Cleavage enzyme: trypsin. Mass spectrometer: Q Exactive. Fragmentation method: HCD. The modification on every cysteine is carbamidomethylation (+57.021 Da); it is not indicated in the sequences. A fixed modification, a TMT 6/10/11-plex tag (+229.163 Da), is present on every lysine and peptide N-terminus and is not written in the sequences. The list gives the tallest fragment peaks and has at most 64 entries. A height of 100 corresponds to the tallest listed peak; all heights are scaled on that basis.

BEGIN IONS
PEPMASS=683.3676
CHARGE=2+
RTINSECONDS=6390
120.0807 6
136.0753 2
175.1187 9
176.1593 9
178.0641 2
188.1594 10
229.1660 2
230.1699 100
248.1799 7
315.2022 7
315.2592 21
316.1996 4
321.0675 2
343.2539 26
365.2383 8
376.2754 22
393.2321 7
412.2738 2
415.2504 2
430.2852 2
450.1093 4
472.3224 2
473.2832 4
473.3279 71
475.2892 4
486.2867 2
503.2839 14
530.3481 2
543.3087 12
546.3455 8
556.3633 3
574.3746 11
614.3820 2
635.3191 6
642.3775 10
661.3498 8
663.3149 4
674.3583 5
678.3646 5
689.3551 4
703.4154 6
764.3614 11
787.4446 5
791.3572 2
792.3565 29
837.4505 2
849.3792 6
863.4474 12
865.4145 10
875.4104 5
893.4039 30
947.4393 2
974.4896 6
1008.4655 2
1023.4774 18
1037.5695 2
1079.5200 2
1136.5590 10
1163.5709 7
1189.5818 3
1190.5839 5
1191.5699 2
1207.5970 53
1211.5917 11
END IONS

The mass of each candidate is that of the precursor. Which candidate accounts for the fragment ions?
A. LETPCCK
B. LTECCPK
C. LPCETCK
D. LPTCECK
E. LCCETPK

LCCETPK, choice E. Matches (b and y ions) = 3 for A, 5 for B, 3 for C, 3 for D and 11 for E.

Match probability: 99%
Ion assignments: cleaved tag = 230.1699, a1 = 315.2592, int(CC) = 321.0675, b1 = 343.2539, y1 = 376.2754, int(CCE) = 450.1093, y2 = 473.3279, a2 = 475.2892, b2 = 503.2839, y3-H2O = 556.3633, y3 = 574.3746, a3 = 635.3191, b3 = 663.3149, parent-H2O 2+ = 674.3583, y4 = 703.4154, a4 = 764.3614, b4 = 792.3565, y5 = 863.4474, a5 = 865.4145, b5 = 893.4039, y6 = 1023.4774